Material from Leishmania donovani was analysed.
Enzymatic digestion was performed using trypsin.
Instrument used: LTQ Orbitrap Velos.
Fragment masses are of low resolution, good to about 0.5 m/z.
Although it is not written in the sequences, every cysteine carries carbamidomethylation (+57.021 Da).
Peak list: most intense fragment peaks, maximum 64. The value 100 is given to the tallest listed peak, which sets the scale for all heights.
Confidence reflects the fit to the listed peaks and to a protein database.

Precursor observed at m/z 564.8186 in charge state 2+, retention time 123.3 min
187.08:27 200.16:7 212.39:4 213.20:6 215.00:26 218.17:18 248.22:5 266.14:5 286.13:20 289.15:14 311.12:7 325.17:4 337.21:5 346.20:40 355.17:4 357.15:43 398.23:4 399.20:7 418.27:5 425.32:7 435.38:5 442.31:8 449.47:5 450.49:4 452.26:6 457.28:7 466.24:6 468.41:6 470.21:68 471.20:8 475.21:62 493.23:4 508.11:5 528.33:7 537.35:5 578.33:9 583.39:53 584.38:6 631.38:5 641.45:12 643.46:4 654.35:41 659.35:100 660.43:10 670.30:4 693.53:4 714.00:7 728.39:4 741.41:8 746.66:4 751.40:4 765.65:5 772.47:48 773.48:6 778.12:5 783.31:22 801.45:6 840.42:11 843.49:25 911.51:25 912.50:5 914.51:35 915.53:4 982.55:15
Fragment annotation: 218.17 y2; 289.15 y3; 346.20 y4; 475.21 y5; 659.35 y7; 772.47 y8; 843.49 y9; 914.51 y10; 215.00 b2; 286.13 b3; 357.15 b4; 470.21 b5; 583.39 b6; 654.35 b7; 783.31 b8; 840.42 b9; 911.51 b10; 982.55 b11; 200.16 y2-H2O; 457.28 y5-H2O; 528.33 y6-H2O; 452.26 b5-H2O; 187.08 a2; 442.31 a5; 471.20 b5 isotope; 584.38 b6 isotope; 660.43 y7 isotope; 773.48 y8 isotope; 912.50 b10 isotope; 915.53 y10 isotope
First choice: DVAALIAEGAAK, firm, 99%
Modified residues: none
Chemical formula: C49H85N13O17
Calculated mass: 1127.6186 Da
Precursor mass error: +3.5 ppm
Bonds covered: 10 of 11
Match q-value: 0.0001
Observed mass: 1127.623 Da
Stretches of unproven order: D1-V2